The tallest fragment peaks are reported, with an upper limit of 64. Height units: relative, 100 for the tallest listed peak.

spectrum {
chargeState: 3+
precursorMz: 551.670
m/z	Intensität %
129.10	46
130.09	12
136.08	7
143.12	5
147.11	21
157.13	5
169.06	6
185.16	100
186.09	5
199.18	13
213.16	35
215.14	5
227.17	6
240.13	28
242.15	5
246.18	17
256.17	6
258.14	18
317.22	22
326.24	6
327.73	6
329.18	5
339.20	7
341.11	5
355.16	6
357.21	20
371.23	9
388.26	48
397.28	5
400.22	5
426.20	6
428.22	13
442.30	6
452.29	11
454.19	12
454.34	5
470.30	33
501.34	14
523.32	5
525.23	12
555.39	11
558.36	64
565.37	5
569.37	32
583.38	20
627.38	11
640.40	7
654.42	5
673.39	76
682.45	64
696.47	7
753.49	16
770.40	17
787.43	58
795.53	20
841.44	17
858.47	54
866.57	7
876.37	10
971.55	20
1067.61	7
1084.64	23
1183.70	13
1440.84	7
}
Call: VIEKVLIANN[Deamidated]GIAAVK
Chance of being right: 99%
Mods: deamidation on N10 | Chemical formula: C75H133N19O22 | Calculated monoisotopic mass: 1651.9873 Da | Matched intensity: 83% | Cleavages seen: 13 of 15 | Observed mass: 1651.988 Da
Assigned peaks:
y1 147.11
y2 246.18
y3 317.22
y4 388.26
y5 501.34
y6 558.36
y7 673.39
y8 787.43
y9 858.47
y10 971.55
y11 1084.64
y12 1183.70
y14 1440.84
b2 213.16
b4 470.30
b5 569.37
b6 682.45
b7 795.53
b8 866.57
y1-H2O 129.10
y1-NH3 130.09
y4-NH3 371.23
y8-NH3 770.40
y9-NH3 841.44
y11-NH3 1067.61
b4-H2O 452.29
a2 185.16
a4 442.30
int AN 186.09
int LI-CO 199.18
int LI 227.17
int EK-H2O 240.13
int GIA 242.15
int IAA 256.17
int EK 258.14
int VLI 326.24
int EKV-H2O 339.20
int EKV 357.21
int VLIA 397.28
int KVLI 454.34

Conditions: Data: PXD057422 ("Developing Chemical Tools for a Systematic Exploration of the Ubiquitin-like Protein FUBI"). In terms of species, the sample is from Homo sapiens. The sample: strain: HEK293T; material: cell lysate pulldown; extract: neutravidin affinity pulldown. Protease: trypsin. The instrument was Orbitrap Exploris 480. Fragment peaks have been charge-reduced to 1+ wherever their charge could be determined.